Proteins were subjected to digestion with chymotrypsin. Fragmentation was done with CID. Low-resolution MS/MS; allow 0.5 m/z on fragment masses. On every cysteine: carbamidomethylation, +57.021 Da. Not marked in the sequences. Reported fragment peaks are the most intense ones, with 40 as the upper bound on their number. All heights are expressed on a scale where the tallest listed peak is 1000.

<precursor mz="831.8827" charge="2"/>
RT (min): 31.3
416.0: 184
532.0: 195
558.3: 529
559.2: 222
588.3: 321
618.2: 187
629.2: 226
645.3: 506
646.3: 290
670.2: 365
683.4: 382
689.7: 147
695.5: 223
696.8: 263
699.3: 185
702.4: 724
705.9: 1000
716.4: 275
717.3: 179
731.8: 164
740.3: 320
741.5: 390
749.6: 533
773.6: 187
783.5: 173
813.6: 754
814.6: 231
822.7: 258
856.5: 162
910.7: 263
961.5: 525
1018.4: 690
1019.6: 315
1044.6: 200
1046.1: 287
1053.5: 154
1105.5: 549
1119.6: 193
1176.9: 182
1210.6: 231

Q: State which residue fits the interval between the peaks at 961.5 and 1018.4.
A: Measured gap 56.9 versus residue mass 57.0: a match to glycine (G).

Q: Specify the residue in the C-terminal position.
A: Phenylalanine (F)

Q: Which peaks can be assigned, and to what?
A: {"961.5": "y9", "1018.4": "y10 +G", "1105.5": "y11 +S", "558.3": "b5", "645.3": "b6 +S", "702.4": "b7 +G", "856.5": "b9 +PG", "1210.6": "b12 +PEQ", "705.9": "b14(2+) +EA", "749.6": "b15(2+) +S", "559.2": "b5 M+1", "1019.6": "y10 M+1"}

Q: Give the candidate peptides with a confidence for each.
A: {"VCRAASGPGPEQEASF": "99%"}

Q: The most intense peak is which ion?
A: At m/z 705.9: b14(2+), corresponding to the first 14 residues (VCRAASGPGPEQEA), charge 2+.

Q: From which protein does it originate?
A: Basement membrane-specific heparan sulfate proteoglycan core protein (HSPG2, P98160), residues 2990 to 3005.

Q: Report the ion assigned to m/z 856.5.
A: The ion at m/z 856.5 is b9, corresponding to the first 9 residues (VCRAASGPG), charge 1+.